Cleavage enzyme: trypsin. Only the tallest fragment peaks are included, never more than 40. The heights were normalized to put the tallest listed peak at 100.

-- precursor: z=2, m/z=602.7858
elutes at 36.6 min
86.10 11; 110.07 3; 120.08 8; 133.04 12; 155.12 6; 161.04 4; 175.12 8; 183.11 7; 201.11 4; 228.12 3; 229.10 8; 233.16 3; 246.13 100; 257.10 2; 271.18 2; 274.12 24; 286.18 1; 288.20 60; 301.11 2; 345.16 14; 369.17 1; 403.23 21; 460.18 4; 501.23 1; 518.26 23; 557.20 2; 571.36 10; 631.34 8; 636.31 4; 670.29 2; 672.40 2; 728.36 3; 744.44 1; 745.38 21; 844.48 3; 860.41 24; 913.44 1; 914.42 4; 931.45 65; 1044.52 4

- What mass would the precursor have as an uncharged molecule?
  1203.557 Da, the result of (m/z minus 1.00728) times 2.

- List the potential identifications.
  C[+57.0215]LADNIN[+0.9840]DLR (prob. 99%)

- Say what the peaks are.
  imm. L/I = 86.10, a1 = 133.04, y1 = 175.12, a2 = 246.13, y2-NH3 = 271.18, b2 = 274.12, y2 = 288.20, internal ADN = 301.11, b3 = 345.16, y3 = 403.23, b4 = 460.18, y4-NH3 = 501.23, y4 = 518.26, b5-NH3 = 557.20, y5 = 631.34, b6-NH3 = 670.29, y6-NH3 = 728.36, y6 = 745.38, y7 = 860.41, y8-H2O = 913.44, y8-NH3 = 914.42, y8 = 931.45

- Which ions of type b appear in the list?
  b2, b3 and b4.

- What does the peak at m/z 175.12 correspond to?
  Peak m/z 175.12 -> y1: the last residue (R), charge 1+.

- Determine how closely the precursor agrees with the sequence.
  Computed m/z 602.7850, giving +1.4 ppm error.

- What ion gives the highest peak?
  Peak m/z 246.13 -> a2: the first 2 residues (CL), charge 1+, minus CO.